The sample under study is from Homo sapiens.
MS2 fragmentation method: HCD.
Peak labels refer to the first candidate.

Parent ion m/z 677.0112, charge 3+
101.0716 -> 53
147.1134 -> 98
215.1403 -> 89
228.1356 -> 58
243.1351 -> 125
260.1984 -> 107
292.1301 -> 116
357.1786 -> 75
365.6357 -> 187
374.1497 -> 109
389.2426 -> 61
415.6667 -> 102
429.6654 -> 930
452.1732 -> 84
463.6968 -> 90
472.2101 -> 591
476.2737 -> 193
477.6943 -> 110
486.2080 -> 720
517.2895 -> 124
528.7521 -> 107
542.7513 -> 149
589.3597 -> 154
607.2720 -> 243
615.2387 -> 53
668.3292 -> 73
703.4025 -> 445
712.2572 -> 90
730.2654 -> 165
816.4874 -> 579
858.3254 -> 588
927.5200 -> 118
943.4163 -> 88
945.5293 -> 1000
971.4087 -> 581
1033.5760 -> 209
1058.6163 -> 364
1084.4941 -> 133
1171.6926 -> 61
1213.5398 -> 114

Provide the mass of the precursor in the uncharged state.
That works out to 2028.012 Da: (m/z − 1.00728) × 3.

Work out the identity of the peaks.
- Q immonium, 101.0716
- y1, 147.1134
- int(IE-CO), 215.1403
- int(IN), 228.1356
- int(IE), 243.1351
- y2, 260.1984
- int(DQL), 357.1786
- b6²⁺, 365.6357
- y3, 389.2426
- b7²⁺, 429.6654
- b4, 452.1732
- y4, 476.2737
- b8-NH3²⁺, 477.6943
- b8²⁺, 486.2080
- b9²⁺, 542.7513
- y5, 589.3597
- b10²⁺, 607.2720
- b5, 615.2387
- y6, 703.4025
- b6-H2O, 712.2572
- b6, 730.2654
- y7, 816.4874
- b7, 858.3254
- y8-H2O, 927.5200
- a8, 943.4163
- y8, 945.5293
- b8, 971.4087
- y9, 1058.6163
- b9, 1084.4941
- y10, 1171.6926
- b10, 1213.5398

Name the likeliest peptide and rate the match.
1. PGC[Carbamidomethyl]HYDQLIEINLSELK 0.99